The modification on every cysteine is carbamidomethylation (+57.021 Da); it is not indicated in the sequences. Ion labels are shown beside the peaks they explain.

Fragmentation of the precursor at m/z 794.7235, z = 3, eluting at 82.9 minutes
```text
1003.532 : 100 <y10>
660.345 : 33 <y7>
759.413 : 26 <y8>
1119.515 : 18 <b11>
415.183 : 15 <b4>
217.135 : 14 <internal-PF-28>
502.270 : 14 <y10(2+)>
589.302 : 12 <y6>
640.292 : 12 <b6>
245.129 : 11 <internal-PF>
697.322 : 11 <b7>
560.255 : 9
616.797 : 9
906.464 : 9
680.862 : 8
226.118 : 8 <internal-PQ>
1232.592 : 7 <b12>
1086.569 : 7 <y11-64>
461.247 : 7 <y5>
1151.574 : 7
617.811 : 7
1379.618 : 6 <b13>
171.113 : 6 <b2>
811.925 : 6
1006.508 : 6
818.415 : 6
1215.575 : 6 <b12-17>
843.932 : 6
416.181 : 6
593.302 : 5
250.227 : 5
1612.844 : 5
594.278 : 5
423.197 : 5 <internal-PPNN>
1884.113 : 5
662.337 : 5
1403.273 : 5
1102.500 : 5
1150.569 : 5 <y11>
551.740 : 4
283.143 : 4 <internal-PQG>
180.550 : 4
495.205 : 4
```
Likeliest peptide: IGEDPQGPPNNLM[+15.9949]PFVAQTAGGR - 0.99
PTMs: oxidation on M13
Cleavages seen: 11 of 22
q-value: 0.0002

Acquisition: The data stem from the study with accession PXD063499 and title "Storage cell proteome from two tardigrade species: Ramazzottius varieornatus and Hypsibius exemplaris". Organisms in this study: Ramazzottius varieornatus and Hypsibius exemplaris. Sample conditions: material: storage cells; treatment: starved 48 h. The protease here was trypsin. Run on Orbitrap Exploris 480, fragmented with HCD.